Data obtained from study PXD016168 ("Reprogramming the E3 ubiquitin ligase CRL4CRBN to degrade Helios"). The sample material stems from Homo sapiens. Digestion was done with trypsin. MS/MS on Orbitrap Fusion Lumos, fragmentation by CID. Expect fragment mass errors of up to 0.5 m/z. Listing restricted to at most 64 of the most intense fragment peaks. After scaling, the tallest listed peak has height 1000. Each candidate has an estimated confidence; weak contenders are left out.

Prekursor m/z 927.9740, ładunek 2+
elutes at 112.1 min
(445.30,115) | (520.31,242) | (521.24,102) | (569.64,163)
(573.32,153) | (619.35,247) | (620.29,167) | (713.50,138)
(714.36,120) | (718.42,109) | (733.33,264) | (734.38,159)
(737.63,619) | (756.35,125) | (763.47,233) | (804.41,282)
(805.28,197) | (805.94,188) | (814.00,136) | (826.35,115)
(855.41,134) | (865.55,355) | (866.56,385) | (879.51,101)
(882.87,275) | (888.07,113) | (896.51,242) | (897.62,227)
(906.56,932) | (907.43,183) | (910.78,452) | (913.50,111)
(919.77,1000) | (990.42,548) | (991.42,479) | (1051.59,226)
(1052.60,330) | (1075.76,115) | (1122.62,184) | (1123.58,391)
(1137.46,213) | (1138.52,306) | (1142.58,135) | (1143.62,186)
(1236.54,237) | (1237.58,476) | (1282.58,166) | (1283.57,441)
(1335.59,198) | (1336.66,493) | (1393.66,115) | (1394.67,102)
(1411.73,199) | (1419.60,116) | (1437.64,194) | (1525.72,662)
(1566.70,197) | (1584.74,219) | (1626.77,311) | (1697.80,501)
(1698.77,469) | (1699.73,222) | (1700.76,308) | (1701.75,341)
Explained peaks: 445.30 b2; 520.31 y4; 521.24 y4 13C; 573.32 b3; 619.35 y5; 718.42 y6; 733.33 b4; 734.38 b4 13C; 804.41 b5; 865.55 y7; 919.77 precursor-NH3++; 990.42 b7; 1051.59 y9; 1122.62 y10; 1137.46 b8; 1236.54 b9; 1282.58 y11; 1335.59 b10; 1393.66 y12-NH3; 1394.67 y12-NH3 13C; 1419.60 b11-NH3; 1566.70 b12-NH3
Likeliest peptide: [+229.1629]-TNQC[+57.0215]AGEFVVTFPR
Match probability: 0.99
Could also be: -
Modified residues: a TMT 6/10/11-plex tag on the N-terminus and carbamidomethylation on C4; Calculated mass: 1853.9297 Da; Matched intensity: 31%; Neutral mass: 1853.933 Da